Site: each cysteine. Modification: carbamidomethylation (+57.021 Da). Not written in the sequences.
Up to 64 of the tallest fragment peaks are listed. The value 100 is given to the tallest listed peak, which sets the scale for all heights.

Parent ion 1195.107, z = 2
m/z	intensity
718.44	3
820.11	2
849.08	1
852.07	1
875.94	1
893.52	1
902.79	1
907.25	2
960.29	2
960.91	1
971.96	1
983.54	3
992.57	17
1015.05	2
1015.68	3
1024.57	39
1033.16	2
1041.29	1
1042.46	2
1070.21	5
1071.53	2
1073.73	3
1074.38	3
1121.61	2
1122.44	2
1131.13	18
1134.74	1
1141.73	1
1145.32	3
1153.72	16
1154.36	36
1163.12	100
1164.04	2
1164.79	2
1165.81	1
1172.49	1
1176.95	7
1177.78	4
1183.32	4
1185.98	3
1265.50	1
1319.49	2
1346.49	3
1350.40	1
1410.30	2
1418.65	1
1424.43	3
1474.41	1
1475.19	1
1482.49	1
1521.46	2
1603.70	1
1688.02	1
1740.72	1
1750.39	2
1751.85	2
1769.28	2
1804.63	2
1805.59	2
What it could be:
* EIVPSLM[Oxidation]EKFEYSSIM[Oxidation]QTPK, highly likely
Modified residues: oxidation on M7 and oxidation on M16; Elemental formula: C106H169N23O35S2; Matched intensity: 16%; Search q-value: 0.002; Protein: Large ribosomal subunit protein uL5 (rplE, A0A2T5IP92); Location: 11-30; Observed mass: 2388.199 Da; Order not fixed by the main ion series: E1-V3, P4-K9, F10-E11, Y12-K20
Fragment ions: {"1024.57": "y17(2+)", "1070.21": "y9", "1185.98": "prec-18(2+)", "1319.49": "b11", "1346.49": "y11"}

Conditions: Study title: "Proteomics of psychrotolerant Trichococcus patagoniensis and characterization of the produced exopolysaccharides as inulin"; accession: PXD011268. Taxon: Trichococcus patagoniensis. Recorded for this sample: strain: DSM 18806T; material: cells; treatment: growth at 0 °C; extract: French press lysate, in-gel tryptic digest; fraction: gel slice d. The proteins underwent trypsin digestion. Precursors were fragmented using CID; instrument: LTQ Orbitrap. Expect fragment mass errors of up to 0.5 m/z.